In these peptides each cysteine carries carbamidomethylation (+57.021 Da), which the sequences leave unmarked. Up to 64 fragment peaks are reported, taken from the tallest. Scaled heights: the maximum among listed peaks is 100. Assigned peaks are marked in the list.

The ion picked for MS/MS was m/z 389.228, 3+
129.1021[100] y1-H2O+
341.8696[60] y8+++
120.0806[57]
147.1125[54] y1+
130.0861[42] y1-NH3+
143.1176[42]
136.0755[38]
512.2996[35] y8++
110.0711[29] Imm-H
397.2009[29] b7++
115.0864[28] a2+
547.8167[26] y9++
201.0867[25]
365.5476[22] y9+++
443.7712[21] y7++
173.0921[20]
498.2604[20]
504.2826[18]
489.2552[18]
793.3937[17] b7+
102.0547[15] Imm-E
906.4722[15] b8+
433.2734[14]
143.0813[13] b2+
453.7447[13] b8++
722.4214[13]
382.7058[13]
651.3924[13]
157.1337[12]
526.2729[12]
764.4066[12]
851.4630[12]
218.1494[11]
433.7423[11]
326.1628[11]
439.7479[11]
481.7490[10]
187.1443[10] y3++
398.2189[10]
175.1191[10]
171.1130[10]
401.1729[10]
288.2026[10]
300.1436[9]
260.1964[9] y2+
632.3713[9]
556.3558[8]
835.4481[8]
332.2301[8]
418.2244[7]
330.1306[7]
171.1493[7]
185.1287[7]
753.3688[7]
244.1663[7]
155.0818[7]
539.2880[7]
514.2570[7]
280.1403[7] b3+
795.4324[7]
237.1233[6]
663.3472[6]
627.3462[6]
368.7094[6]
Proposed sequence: AAHIRDEIIK [0.99]
Mods: none
Chemical formula: C51H88N16O15
Calculated mass: 1164.6615 Da
Share of listed intensity explained: 49%
Protein match: DNA helicase UvrB (DWX27_12470, A0AAQ0LP83)
Residues: 186-195

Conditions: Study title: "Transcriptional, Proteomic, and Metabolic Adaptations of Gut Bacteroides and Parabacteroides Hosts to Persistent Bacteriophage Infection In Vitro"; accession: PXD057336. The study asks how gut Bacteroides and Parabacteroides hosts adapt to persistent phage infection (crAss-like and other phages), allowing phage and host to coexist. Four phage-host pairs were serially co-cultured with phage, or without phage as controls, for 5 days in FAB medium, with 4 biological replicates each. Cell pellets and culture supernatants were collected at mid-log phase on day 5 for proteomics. The peptides result from digestion with trypsin. The fragmentation method was HCD, and the measurements were made on Orbitrap Exploris 480.